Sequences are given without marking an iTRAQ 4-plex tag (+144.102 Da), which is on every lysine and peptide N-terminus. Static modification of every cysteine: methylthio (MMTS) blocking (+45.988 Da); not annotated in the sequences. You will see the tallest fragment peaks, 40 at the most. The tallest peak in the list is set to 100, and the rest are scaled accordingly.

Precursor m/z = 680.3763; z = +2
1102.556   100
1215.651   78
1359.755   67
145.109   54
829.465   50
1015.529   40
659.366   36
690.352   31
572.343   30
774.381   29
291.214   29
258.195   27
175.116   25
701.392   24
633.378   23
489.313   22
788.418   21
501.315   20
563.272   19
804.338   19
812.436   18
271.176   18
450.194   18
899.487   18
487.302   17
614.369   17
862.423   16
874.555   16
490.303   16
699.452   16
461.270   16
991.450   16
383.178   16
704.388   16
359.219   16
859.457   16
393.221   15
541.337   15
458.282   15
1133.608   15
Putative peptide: ISWQEAAAALR
Match confidence: high, 99%
Mods: only the fixed ones
Molecular formula: C58[13C]3H98N17[15N]O17
Share of listed intensity explained: 51%
From protein: Xanthine dehydrogenase family protein molybdopterin-binding subunit (DN052_03615, A0A2W1KS46)
Species: Acidithiobacillus ferrooxidans
Observed mass: 1358.738 Da
Peak assignments: y1 (175.116); y5 (501.315); y6 (572.343); y7 (701.392); y8 (829.465); y9 (1015.529); y10 (1102.556); b1 (258.195); b4 (659.366); b5 (788.418); b6 (859.457); y2-NH3 (271.176); y8-NH3 (812.436); precursor (1359.755); tag ion (145.109)

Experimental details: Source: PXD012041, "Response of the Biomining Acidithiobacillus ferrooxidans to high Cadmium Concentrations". The sample originates from Acidithiobacillus ferrooxidans ATCC 53993. Sample conditions: strain: ATCC 53993; material: cells; itraq mix: control (114), adapted to 100 mM CdSO4 (115), 60 min shock in 75 mM CdSO4 (116). The enzyme used for digestion was trypsin. The instrument used was TripleTOF 5600.